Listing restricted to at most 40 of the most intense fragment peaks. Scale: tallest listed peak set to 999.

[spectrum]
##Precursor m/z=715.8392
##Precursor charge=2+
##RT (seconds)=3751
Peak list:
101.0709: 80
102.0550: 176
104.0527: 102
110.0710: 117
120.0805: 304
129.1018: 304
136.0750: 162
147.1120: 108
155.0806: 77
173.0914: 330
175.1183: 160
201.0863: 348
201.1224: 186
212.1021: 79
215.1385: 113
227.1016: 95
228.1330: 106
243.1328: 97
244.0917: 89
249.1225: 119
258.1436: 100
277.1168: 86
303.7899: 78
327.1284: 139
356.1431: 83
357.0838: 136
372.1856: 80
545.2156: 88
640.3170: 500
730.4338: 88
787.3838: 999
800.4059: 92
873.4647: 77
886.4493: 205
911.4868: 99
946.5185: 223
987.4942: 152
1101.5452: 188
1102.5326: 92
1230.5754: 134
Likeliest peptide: AEENTVFGFFNR (confidence 99%)
Modified residues: none; Molecular formula: C65H91N17O20; Monoisotopic mass: 1429.6626 Da; Error: +0.9 ppm; Share of listed intensity explained: 57%; Bond coverage: 7 of 11; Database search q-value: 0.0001; Order not shown by the fragments: A1-E2, G8-N11
Peak annotations: y1 at 175.1183, y5 at 640.3170, y6 at 787.3838, y7 at 886.4493, y8 at 987.4942, y9 at 1101.5452, y10 at 1230.5754, b2 at 201.0863, b5 at 545.2156, a2 at 173.0914, int TV at 201.1224, int EN at 244.0917, immonium E at 102.0550, immonium F at 120.0805

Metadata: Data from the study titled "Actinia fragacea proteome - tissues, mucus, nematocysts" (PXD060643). The sample was sourced from Actinia fragacea. Experimental condition: extract: SDT buffer protein extract, trypsin digest. Digestion protease: trypsin. Note that the data were acquired on Q Exactive HF with HCD fragmentation.